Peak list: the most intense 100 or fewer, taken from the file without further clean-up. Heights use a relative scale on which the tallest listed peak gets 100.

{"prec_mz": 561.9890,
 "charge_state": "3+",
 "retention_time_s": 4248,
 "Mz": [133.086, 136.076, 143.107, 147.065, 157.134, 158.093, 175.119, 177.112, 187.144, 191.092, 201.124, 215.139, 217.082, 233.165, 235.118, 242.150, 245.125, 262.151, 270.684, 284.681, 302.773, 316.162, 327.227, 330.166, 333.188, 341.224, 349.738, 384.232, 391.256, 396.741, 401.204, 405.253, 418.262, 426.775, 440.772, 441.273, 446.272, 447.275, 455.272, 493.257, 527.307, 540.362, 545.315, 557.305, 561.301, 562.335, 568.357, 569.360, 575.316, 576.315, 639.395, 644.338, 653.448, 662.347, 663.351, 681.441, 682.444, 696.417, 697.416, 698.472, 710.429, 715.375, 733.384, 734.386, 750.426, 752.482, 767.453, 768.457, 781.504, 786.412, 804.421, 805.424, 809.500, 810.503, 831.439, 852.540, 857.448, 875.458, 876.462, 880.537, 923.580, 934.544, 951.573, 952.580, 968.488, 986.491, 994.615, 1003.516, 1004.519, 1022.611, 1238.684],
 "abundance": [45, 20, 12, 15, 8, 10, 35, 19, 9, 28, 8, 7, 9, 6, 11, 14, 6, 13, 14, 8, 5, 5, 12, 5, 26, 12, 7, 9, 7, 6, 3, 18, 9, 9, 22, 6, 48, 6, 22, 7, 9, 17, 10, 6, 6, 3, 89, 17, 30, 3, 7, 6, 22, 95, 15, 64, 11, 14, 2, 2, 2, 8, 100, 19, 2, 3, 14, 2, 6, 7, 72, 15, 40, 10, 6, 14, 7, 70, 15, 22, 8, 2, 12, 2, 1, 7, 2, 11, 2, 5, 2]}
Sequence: IRNALLQAAASELASR - 0.99
Bonds covered: 13 of 15
Precursor neutral mass: 1682.945 Da
Order taken from the database: I1-N3
Fragment assignments:
y1-NH3 158.093
y1 175.119
int SE 217.082
int LQ 242.150
y2-NH3 245.125
y2 262.151
b5 2+ 284.681
y3-NH3 316.162
int SEL 330.166
y3 333.188
b6 2+ 341.224
b3 384.232
b7-NH3 2+ 396.741
int ASEL 401.204
b7 2+ 405.253
b8 2+ 440.772
b8 2+ isotope 441.273
y4 446.272
y4 isotope 447.275
b4 455.272
y10-H2O 2+ 493.257
a5 540.362
y5-H2O 557.305
b5 568.357
b5 isotope 569.360
y5 575.316
y5 isotope 576.315
y6-H2O 644.338
a6 653.448
y6 662.347
y6 isotope 663.351
b6 681.441
b6 isotope 682.444
y7-H2O 715.375
y7 733.384
y7 isotope 734.386
a7 781.504
y8-H2O 786.412
y8 804.421
y8 isotope 805.424
b7 809.500
b7 isotope 810.503
a8 852.540
y9-H2O 857.448
y9 875.458
y9 isotope 876.462
b8 880.537
a9 923.580
b9-NH3 934.544
b9 951.573
b9 isotope 952.580
y10-NH3 986.491
a10 994.615
y10 1003.516
y10 isotope 1004.519
b10 1022.611
b12 1238.684

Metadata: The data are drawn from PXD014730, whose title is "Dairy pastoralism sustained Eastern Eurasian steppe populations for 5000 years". Conditions of this sample: organism: Homo sapiens (ancient); material: dental calculus; extract: demineralized, SP3 protein extraction. Protein cleavage by trypsin. Acquisition was done on Q Exactive.